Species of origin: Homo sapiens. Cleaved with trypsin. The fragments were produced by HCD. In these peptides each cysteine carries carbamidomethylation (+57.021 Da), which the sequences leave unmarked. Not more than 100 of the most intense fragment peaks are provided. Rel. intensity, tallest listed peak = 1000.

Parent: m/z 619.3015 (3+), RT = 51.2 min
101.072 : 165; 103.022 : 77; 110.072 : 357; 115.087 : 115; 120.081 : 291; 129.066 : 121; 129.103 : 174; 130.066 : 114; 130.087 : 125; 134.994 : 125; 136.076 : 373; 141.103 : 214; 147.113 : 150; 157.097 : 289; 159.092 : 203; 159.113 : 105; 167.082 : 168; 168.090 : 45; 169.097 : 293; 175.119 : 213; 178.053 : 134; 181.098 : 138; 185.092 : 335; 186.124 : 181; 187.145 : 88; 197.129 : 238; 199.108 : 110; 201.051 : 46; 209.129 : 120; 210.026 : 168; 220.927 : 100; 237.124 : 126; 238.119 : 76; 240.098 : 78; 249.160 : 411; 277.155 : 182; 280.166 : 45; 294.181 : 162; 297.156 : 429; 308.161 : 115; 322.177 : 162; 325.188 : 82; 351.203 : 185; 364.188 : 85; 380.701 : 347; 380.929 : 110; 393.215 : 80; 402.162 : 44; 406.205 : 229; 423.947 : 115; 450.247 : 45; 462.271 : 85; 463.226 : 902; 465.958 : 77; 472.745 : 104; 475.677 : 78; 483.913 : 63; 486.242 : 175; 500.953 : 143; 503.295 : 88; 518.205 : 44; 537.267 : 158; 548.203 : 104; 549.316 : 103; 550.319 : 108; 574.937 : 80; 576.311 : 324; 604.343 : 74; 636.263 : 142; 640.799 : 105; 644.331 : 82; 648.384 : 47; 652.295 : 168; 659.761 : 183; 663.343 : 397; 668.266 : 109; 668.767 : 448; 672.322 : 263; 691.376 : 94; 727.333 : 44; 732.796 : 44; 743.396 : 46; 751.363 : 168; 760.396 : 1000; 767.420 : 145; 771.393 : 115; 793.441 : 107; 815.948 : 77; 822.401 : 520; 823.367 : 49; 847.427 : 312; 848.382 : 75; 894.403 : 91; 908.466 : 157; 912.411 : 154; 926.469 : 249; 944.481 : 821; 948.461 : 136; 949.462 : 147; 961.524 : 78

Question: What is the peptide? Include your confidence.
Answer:
- IYSFTDNAPSPSIGGSSR (99%)

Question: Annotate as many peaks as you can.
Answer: y8 760.396; y5 463.226; y10 944.481; a2 249.160; y7 663.343; Y immonium 136.076; y8^2 380.701; y6 576.311; y9 847.427; F immonium 120.081; y10-18 926.469; y4 406.205; y1 175.119; b2 277.155; b8 912.411; y10^2 472.745; b8-18 894.403; b3 364.188; b7-18 823.367; b6 727.333; internal-TDNA 402.162

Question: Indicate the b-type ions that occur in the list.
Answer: b2, b3, b6 and b8.

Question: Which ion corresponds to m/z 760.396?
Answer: m/z: 760.396 | Ion: y8 | Description: the last 8 residues (PSIGGSSR), charge 1+